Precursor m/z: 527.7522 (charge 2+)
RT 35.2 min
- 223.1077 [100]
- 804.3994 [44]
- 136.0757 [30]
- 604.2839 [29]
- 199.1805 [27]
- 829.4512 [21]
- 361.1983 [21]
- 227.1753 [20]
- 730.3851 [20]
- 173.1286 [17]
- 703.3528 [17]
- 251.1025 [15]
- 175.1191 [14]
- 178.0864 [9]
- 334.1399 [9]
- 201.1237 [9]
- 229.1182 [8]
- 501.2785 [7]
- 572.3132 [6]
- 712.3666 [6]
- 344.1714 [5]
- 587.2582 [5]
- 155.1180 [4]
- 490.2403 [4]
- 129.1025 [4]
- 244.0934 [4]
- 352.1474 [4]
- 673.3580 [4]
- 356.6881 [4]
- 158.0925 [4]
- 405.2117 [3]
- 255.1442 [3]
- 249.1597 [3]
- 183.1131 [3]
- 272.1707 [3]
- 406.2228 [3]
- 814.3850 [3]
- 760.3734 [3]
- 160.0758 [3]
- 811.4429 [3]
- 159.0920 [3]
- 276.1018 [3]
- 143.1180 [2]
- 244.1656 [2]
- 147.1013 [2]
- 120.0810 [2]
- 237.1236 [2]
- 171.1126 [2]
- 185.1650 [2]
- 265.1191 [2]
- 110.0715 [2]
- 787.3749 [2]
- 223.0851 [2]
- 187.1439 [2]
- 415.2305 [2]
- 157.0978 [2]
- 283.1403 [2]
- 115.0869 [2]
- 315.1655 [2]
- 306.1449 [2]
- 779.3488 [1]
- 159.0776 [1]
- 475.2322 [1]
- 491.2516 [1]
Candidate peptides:
- SYTVNEWR (very high)
PTMs: none
Chemical formula: C47H67N13O15
Calculated monoisotopic mass: 1053.4880 Da
Mass error: +1.8 ppm
Stretches of unproven order: S1-Y2
Interpreted peaks: 136.0757 = immonium Y; 158.0925 = y1-NH3; 159.0920 = immonium W; 173.1286 = int(TV-CO); 175.1191 = y1; 183.1131 = int(TV-H2O); 201.1237 = int(TV); 223.1077 = a2; 237.1236 = int(YT-CO); 244.0934 = int(NE); 251.1025 = b2; 265.1191 = int(YT); 315.1655 = int(TVN); 334.1399 = b3-H2O; 344.1714 = y2-NH3; 352.1474 = b3; 361.1983 = y2; 475.2322 = y7-H2O++; 490.2403 = y3; 587.2582 = y4-NH3; 604.2839 = y4; 703.3528 = y5; 787.3749 = y6-NH3; 804.3994 = y6
Likely also present: LLVGTAGTAPR (2+), giving 227.1753 = b2; 272.1707 = y2; 501.2785 = y5; 572.3132 = y6; 673.3580 = y7; 730.3851 = y8; 829.4512 = y9

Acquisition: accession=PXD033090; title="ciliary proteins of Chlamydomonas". The sample was obtained from Chlamydomonas reinhardtii. The sample: strain: 21gr (CC-1690, mt+); genotype: wild type; material: cilia. The sample was digested using trypsin. Instrument: Q Exactive HF; fragmentation: HCD.